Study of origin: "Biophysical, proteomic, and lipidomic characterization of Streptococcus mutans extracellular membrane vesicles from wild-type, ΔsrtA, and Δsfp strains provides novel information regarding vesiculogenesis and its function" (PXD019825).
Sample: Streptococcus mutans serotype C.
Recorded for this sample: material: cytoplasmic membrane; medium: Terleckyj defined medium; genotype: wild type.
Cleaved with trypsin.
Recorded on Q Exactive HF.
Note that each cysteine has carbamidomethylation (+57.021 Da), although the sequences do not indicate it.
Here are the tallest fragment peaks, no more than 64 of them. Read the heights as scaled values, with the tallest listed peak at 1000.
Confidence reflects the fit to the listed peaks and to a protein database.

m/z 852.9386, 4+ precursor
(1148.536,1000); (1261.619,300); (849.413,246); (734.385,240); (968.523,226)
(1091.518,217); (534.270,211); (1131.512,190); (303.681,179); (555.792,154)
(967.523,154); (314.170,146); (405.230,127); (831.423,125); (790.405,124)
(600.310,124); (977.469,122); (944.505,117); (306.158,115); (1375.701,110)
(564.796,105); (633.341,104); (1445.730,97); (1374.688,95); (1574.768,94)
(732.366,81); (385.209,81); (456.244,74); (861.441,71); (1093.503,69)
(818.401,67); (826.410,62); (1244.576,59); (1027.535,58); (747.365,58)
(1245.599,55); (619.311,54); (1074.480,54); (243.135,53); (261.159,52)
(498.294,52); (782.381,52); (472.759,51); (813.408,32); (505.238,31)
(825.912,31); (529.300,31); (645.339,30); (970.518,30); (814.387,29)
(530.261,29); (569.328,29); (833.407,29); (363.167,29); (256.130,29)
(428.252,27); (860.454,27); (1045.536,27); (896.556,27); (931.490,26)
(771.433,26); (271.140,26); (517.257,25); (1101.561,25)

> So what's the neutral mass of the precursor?
Computed: 3407.725 Da. Method: (m/z − 1.00728) × 4.

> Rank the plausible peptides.
IVSQTTSNLTTAAQYAAIEALIGNQDTVEVMR (firm, 99%)

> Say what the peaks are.
243.14 [int. IE] | 271.14 [int. AAQ] | 306.16 [y2+] | 314.17 [int. AIE] | 363.17 [int. AQY] | 385.21 [int. AAIE] | 405.23 [y3+] | 428.25 [b4+] | 529.30 [b5+] | 534.27 [y4+] | 633.34 [y5+] | 734.39 [y6+] | 813.41 [b8-H2O+] | 814.39 [b8-NH3+] | 831.42 [b8+] | 849.41 [y7+] | 944.51 [b9+] | 977.47 [y8+] | 1027.54 [b10-H2O+] | 1045.54 [b10+] | 1074.48 [y9-NH3+] | 1091.52 [y9+] | 1131.51 [y10-NH3+] | 1148.54 [y10+] | 1244.58 [y11-NH3+] | 1261.62 [y11+] | 1374.69 [y12+] | 1375.70 [y12+ M+1] | 1445.73 [y13+] | 1574.77 [y14+]

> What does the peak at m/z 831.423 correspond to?
At m/z 831.423: b8+, corresponding to the first 8 residues (IVSQTTSN), charge 1+.

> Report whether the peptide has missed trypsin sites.
There are none.